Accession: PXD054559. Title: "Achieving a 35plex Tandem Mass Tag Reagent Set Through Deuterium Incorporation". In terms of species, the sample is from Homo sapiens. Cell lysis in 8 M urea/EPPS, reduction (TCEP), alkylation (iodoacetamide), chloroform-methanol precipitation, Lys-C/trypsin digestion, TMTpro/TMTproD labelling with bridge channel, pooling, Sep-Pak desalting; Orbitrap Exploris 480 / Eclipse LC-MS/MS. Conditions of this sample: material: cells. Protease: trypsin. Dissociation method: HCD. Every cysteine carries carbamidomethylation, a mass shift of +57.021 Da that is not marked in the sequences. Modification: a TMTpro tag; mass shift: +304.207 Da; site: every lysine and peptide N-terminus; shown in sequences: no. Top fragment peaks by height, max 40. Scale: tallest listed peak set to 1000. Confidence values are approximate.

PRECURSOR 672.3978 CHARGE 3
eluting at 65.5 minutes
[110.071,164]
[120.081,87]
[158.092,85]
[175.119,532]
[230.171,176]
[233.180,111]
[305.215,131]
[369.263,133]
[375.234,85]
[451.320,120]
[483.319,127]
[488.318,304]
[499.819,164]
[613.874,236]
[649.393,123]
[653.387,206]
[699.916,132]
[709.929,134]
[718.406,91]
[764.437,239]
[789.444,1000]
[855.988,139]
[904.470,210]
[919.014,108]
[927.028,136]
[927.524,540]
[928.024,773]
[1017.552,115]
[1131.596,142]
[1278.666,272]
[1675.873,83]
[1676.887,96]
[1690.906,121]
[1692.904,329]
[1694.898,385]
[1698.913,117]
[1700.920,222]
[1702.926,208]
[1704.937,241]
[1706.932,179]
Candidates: {"KFNLDATELSIR": 0.99}
Monoisotopic mass: 2014.1708 Da
Explained intensity: 48%
Bond coverage: 10 of 11
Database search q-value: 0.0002
Protein: Syntaxin-6 (STX6, O43752)
Organism: Homo sapiens
Neutral mass: 2014.172 Da
Identified fragments: {"y1": 175.119, "y3": 375.234, "y4": 488.318, "y6": 718.406, "y7": 789.444, "y8": 904.470, "y9": 1017.552, "y10": 1131.596, "y11": 1278.666, "b1 2+": 369.263, "b3 2+": 499.819, "b5 2+": 613.874, "b6 2+": 649.393, "b7 2+": 699.916, "b8 2+": 764.437, "y1-NH3": 158.092, "b10-NH3 2+": 855.988, "imm(F)": 120.081, "whole tag": 305.215}